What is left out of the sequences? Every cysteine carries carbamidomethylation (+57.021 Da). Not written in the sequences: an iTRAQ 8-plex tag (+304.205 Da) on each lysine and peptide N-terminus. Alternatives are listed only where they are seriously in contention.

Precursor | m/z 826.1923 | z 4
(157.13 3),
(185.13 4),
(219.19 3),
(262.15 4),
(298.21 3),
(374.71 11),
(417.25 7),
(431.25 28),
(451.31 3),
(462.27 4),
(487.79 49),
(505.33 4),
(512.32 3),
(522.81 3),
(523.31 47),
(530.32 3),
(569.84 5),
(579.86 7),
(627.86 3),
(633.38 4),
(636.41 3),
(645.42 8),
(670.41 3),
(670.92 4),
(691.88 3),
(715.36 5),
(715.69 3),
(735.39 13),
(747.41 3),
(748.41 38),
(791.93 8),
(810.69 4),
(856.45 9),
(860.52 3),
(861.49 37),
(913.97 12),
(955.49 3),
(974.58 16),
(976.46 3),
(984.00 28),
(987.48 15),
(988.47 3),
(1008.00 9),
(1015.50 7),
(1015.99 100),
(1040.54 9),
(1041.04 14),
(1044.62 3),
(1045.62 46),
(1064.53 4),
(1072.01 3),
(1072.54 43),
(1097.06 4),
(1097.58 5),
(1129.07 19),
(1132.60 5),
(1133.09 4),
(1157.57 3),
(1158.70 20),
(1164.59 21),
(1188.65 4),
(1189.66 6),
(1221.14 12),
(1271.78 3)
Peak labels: 262.15 [y2 +SR], 462.27 [y4 +TV], 987.48 [y14++], 1015.99 [y15++ +G], 1072.54 [y16++ +L], 715.36 [y16+++], 1129.07 [y17++ +I], 1164.59 [y18++ +A], 1221.14 [y19++ +I], 505.33 [b2 +SL], 633.38 [b3 +Q], 748.41 [b4 +D], 861.49 [b5 +I], 974.58 [b6 +I], 1045.62 [b7 +A], 1158.70 [b8 +I], 1271.78 [b9 +L], 157.13 [int IA-CO], 185.13 [int IA], 298.21 [int IIA]
Peptide call: SLQDIIAILGM(diox)DELSEDDKLTVSR (confidence 30%)
Precursor neutral mass: 3300.740 Da

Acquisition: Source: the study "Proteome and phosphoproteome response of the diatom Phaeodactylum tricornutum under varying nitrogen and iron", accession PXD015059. Sample from Phaeodactylum tricornutum. Recorded for this sample: material: cells. Cleaved with trypsin. Analysis was carried out on LTQ Orbitrap Velos.